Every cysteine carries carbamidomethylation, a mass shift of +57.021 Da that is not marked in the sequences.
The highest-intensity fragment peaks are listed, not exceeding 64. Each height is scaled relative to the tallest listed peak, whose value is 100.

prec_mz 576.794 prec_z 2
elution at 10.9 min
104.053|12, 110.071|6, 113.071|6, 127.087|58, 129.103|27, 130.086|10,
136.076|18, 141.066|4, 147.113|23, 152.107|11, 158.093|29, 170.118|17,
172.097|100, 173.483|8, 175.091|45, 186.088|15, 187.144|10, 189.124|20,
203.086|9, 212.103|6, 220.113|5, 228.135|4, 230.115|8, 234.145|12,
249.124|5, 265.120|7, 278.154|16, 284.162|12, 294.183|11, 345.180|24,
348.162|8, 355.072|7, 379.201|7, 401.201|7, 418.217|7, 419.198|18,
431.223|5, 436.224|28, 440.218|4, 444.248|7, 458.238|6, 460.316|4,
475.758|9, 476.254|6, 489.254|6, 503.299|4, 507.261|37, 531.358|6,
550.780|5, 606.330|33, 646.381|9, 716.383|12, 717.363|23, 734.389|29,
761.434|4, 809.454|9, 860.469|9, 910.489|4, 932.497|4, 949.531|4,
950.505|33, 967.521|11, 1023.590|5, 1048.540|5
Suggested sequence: AM(ox)K(lac)QVAGTMK (probable)
Formula: C47H85N13O16S2 | Theoretical neutral mass: 1151.5679 Da | Matched intensity: 33% | Cleavages seen: 7 of 9 | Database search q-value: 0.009 | Protein match: ATP synthase F(1) complex subunit alpha, mitochondrial (Atp5f1a, Q03265) | Protein positions: 425-434 | Species: Mus musculus
Matched peaks:
104.053	Imm-M
129.103	y1-H2O
130.086	y1-NH3
147.113	y1
212.103	int(AGT-H2O)
228.135	int(VAG)
230.115	int(AGT)
278.154	y2
379.201	y3
418.217	y4-H2O
419.198	b3
436.224	y4
489.254	y5-H2O
507.261	y5
606.330	y6
716.383	y7-H2O
717.363	b6
734.389	y7

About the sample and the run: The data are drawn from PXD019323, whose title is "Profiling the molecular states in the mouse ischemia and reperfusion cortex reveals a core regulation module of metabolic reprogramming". Sampled organism(s): Mus musculus. The digesting enzyme was trypsin. Setup: Q Exactive Plus, HCD.